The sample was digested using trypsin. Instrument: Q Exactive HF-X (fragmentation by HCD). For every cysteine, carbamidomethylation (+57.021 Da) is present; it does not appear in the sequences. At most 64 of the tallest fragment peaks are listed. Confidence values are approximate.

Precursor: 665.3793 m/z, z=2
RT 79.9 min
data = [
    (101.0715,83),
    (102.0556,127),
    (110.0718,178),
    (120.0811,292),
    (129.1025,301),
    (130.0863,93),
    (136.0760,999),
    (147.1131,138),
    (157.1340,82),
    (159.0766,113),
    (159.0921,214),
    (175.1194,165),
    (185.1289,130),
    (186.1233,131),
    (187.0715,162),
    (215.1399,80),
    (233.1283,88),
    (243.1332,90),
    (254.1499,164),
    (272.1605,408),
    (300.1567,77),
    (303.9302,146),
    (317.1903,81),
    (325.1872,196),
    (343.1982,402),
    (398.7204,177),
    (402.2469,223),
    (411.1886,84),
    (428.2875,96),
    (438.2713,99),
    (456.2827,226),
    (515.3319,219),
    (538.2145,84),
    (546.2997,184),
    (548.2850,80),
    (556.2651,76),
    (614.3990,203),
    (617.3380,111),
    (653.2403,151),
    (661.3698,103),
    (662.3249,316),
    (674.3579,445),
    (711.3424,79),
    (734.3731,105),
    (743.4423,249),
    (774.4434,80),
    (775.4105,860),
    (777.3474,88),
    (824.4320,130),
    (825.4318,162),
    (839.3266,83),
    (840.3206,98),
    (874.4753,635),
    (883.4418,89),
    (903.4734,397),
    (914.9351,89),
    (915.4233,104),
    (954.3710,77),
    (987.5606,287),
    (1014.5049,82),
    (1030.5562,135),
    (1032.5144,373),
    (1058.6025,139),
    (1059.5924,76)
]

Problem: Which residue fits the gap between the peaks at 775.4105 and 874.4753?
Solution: The spacing comes out at 99.0648. That corresponds to valine (V), residue mass 99.0684.

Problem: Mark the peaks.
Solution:
175.1194,y1
402.2469,y4
546.2997,y6
617.3380,y7
674.3579,y8
775.4105,y9
874.4753,y10
987.5606,y11
1058.6025,y12
159.0766,b2
272.1605,b3
343.1982,b4
456.2827,b5
254.1499,b3-H2O
325.1872,b4-H2O
438.2713,b5-H2O
428.2875,a5

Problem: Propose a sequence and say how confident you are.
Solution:
- SALALVTGAGSGIGR	firm, 99%

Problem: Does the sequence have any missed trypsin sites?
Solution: It has none.